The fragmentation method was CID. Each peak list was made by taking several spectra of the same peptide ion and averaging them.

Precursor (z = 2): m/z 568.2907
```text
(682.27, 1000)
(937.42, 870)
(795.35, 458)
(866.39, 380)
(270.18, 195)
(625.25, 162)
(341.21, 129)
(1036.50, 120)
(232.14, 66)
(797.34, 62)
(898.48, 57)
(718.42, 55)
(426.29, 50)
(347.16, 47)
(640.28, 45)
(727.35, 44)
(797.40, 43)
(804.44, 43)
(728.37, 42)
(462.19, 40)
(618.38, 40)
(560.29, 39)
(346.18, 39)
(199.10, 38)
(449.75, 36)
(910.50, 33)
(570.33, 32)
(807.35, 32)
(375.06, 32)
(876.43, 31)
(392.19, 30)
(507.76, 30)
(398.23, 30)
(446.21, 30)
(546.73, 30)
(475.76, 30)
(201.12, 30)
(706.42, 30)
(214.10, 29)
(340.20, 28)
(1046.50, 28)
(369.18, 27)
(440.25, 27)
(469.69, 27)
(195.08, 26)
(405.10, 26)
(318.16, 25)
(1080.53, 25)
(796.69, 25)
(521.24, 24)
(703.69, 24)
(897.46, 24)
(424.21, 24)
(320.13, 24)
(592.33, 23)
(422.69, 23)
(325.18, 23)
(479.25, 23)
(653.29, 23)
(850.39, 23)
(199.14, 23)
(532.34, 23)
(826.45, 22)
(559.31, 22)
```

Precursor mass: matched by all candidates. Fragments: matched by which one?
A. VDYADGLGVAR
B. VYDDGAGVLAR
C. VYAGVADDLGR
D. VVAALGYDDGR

D, which is VVAALGYDDGR.

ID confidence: 0.99
Matched peaks: 199.14 = b2; 232.14 = y2; 270.18 = b3; 341.21 = b4; 347.16 = y3; 462.19 = y4; 625.25 = y5; 682.27 = y6; 795.35 = y7; 866.39 = y8; 937.42 = y9; 1036.50 = y10